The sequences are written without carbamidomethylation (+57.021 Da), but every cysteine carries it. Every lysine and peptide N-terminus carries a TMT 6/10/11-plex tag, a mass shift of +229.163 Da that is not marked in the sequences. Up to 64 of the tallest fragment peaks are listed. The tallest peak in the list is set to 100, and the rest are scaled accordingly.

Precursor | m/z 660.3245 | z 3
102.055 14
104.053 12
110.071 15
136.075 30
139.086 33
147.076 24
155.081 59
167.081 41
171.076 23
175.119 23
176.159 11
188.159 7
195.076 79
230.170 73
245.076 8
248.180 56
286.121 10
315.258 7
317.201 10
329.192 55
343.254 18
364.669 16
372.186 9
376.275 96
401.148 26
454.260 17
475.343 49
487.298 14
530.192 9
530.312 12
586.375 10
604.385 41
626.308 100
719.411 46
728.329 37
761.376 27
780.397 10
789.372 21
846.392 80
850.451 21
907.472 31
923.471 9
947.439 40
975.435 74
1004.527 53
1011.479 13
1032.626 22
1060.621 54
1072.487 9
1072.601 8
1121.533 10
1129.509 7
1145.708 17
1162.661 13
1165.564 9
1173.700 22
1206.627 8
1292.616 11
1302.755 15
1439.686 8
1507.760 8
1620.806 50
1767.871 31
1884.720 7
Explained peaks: 102.055 imm E, 104.053 imm M, 110.071 imm H, 136.075 imm Y, 155.081 int PG, 230.170 whole tag, 245.076 int DE, 286.121 int PGM, 317.201 b1, 376.275 y1, 401.148 int PGMD, 454.260 b2, 475.343 y2, 530.192 int PGMDE, 586.375 y3-H2O, 604.385 y3, 626.308 b4, 719.411 y4, 761.376 a5, 789.372 b5, 846.392 b6, 850.451 y5, 907.472 y6, 947.439 a7, 975.435 b7, 1004.527 y7, 1072.487 b8, 1129.509 b9
Peptide call: SHGDYGEPGMDEVK (0.99)
Molecular formula: C79[13C]8H133N19[15N]2O29S
Calculated mass: 1977.9508 Da
Precursor error: +0.4 ppm
Share of listed intensity explained: 56%
Bonds covered: 12 of 13
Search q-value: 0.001
Source protein: G-protein coupled receptors family 3 profile domain-containing protein (NEMVEDRAFT_v1g198894, A7RLL8)
Location: 243-256
Organism: Nematostella vectensis
Precursor neutral mass: 1977.952 Da
Peptide ends: one end was not made by the enzyme
Residues the ladder does not order: G3-D4

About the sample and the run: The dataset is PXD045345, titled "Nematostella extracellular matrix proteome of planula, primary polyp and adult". The sample analysed here came from Nematostella vectensis. Sample details: material: decellularized mesoglea (extracellular matrix). The digest was prepared with trypsin. The mass spectrometer was Q Exactive.